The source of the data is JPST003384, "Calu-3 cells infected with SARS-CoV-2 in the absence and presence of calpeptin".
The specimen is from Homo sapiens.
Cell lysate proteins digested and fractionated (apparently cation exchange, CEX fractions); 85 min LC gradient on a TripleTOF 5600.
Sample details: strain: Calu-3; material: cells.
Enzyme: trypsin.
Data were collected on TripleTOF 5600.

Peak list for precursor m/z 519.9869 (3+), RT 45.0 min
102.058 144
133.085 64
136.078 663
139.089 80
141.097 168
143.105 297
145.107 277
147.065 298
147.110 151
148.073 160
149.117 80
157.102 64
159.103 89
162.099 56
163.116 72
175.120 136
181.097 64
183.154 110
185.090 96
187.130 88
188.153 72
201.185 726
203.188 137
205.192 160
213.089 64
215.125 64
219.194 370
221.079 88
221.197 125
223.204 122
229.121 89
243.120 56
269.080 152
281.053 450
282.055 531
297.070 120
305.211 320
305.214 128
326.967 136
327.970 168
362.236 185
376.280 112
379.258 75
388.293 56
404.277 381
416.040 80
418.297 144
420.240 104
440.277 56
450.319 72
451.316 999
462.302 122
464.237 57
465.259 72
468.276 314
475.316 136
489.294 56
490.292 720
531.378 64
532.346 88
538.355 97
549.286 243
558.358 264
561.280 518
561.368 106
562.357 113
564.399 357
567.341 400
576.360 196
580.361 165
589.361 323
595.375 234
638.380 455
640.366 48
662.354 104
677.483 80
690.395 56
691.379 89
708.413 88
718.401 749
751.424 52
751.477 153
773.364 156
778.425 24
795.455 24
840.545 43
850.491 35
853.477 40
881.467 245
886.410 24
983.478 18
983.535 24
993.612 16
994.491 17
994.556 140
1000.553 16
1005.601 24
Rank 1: [iTRAQ8plex]-GQVEYLLK[iTRAQ8plex]
How sure: almost certain
Competing matches: none close
Chemical formula: C58[13C]14H120N16[15N]2O19; Mass error: +0.1 ppm; Explained intensity: 30%; Bond coverage: 7 of 7; Source protein: Chromobox protein homolog 5 (CBX5, P45973); Position in protein: 33-40; Taxon: Homo sapiens; Precursor neutral mass: 1556.939 Da; Order not fixed by the main ion series: none
Marked peaks:
imm(Y) 136.078
cleaved tag 305.211
b1 362.236
y1 451.316
a2 462.302
b2 490.292
a3 561.368
y2 564.399
b3 589.361
y3 677.483
b4 718.401
y4 840.545
b5 881.467
b6 994.556